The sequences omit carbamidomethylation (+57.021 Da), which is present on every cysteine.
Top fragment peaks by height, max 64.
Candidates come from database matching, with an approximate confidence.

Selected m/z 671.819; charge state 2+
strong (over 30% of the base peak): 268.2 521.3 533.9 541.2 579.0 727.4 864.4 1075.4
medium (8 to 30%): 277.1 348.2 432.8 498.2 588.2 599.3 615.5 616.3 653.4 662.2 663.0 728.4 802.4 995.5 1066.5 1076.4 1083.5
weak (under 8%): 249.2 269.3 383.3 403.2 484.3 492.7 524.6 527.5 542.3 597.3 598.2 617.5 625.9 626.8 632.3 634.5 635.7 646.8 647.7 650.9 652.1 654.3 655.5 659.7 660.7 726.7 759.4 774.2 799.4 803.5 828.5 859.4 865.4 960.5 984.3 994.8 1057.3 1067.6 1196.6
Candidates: {"IYAMHWGTDSR[+6.0201]": "confident, 99%"}
PTMs: a heavy SILAC label on R11; Molecular formula: C53[13C]6H85N17O17S; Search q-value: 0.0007; Measured neutral mass: 1341.623 Da; Residues whose order the peaks leave open: S10-R11
Ions assigned: a(2) = 249.2, y(2) = 268.2, b(2) = 277.1, b(3) = 348.2, y(3) = 383.3, y(7)++ = 432.8, y(4) = 484.3, y(8)++ = 498.2, y(9)++ = 533.9, y(5) = 541.2, y(5) isotope = 542.3, y(10)++ = 615.5, b(5) = 616.3, b(5) isotope = 617.5, precursor-H2O++ = 663.0, y(6) = 727.4, y(6) isotope = 728.4, b(6) = 802.4, b(6) isotope = 803.5, b(7) = 859.4, y(7) = 864.4, y(7) isotope = 865.4, b(8) = 960.5, y(8) = 995.5, y(9) = 1066.5, y(9) isotope = 1067.6, b(9) = 1075.4, b(9) isotope = 1076.4

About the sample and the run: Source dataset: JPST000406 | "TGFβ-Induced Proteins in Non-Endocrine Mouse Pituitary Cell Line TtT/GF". The analysed material came from Mus musculus. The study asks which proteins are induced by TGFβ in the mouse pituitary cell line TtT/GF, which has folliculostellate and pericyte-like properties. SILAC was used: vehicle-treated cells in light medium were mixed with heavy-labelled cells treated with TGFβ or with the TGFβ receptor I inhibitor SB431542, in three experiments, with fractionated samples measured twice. The sample was digested using trypsin. Spectrometer: LTQ Orbitrap. Expect fragment mass errors of up to 0.5 m/z.